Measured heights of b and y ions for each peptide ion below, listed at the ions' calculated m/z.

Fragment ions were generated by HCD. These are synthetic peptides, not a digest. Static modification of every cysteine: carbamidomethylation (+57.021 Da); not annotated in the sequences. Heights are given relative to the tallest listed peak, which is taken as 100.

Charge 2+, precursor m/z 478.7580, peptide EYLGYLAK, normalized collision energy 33
147.113	20	y_1
218.150	40	y_2
293.113	8	b_2
331.234	27	y_3
332.705	4	y_6^2+
494.297	15	y_4
551.319	100	y_5
664.403	45	y_6
827.466	3	y_7

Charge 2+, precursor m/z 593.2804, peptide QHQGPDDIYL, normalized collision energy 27
132.102	13	y_1
266.125	2	b_2
295.165	66	y_2
389.659	17	b_7^2+
394.183	4	b_3
446.201	15	b_8^2+
451.205	1	b_4
527.733	6	b_9^2+
663.284	3	b_6
778.311	32	b_7
891.396	100	b_8
1054.459	15	b_9

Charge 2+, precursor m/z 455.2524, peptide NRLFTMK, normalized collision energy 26
147.113	89	y_1
271.151	9	b_2
278.153	36	y_2
316.679	9	b_5^2+
379.201	16	y_3
384.235	8	b_3
398.231	2	y_6^2+
526.269	6	y_4
531.304	33	b_4
632.352	94	b_5
639.353	10	y_5
763.392	100	b_6

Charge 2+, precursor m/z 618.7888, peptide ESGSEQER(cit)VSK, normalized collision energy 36
147.113	38	y_1
217.082	30	b_2
234.145	100	y_2
274.103	5	b_3
333.213	63	y_3
490.298	13	y_4
619.341	25	y_5
747.400	19	y_6
876.442	5	y_7
963.474	3	y_8

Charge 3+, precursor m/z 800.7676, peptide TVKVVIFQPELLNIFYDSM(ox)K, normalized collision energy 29
147.113	12	y_1
201.123	16	b_2
294.148	9	y_2
381.180	28	y_3
428.287	22	b_4
458.287	13	b_8^2+
496.207	26	y_4
527.355	30	b_5
571.334	15	b_10^2+
627.876	7	b_11^2+
640.439	64	b_6
659.271	36	y_5
743.368	43	y_12^2+
787.508	31	b_7
806.339	100	y_6
915.566	77	b_8
919.423	28	y_7
1033.466	59	y_8
1141.662	26	b_10
1146.550	31	y_9
1254.746	15	b_11
1259.634	15	y_10
1367.830	7	b_12
1485.729	38	y_12